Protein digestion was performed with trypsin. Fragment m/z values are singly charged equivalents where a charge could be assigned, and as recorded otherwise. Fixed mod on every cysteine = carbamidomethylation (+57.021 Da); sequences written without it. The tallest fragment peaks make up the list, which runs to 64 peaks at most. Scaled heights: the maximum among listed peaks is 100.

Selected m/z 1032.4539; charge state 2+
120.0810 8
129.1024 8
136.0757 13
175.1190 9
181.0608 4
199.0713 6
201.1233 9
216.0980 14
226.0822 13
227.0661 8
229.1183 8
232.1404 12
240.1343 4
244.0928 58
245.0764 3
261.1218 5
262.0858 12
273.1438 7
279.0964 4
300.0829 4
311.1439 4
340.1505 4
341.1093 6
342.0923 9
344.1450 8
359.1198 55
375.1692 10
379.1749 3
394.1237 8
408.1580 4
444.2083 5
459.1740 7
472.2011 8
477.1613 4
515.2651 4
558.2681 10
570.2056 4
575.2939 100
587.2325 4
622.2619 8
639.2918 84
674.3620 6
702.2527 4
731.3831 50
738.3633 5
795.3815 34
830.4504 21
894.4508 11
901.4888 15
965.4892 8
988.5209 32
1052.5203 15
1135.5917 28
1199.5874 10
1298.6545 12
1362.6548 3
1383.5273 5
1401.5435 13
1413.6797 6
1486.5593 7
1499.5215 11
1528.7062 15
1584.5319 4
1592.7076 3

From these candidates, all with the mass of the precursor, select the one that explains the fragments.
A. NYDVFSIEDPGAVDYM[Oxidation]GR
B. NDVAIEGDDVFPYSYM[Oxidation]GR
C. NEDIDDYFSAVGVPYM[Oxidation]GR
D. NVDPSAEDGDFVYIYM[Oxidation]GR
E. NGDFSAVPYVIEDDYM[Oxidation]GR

C, that is, NEDIDDYFSAVGVPYM[Oxidation]GR.

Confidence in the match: 99%
Fragment ions: y5-CH4SO 575.2939, y5 639.2918, b2 244.0928, b3 359.1198, y7-CH4SO 731.3831, y7 795.3815, y10-CH4SO 988.5209, y11-CH4SO 1135.5917, y8-CH4SO 830.4504, y14-CH4SO 1528.7062, y9-CH4SO 901.4888, y10 1052.5203, a2 216.0980, imm(Y) 136.0757, b2-H2O 226.0822, y12-CH4SO 1298.6545, y2 232.1404, y8 894.4508, y11 1199.5874, b3-NH3 342.0923, y1 175.1190, internal-DI-CO 201.1233, b2-NH3 227.0661, internal-DDY 394.1237, internal-DID 344.1450, internal-DI 229.1183, imm(F) 120.0810, b4 472.2011, y5-NH3 622.2619, y9 965.4892, internal-DIDD 459.1740, y13-CH4SO 1413.6797, y6-CH4SO 674.3620, b3-H2O 341.1093, internal-PY 261.1218, a4 444.2083, y6 738.3633, b6 702.2527, b5-NH3 570.2056, internal-DY 279.0964, internal-PYM[Oxidation] 408.1580, b5 587.2325, internal-ED 245.0764, y12 1362.6548, y14 1592.7076, y3 379.1749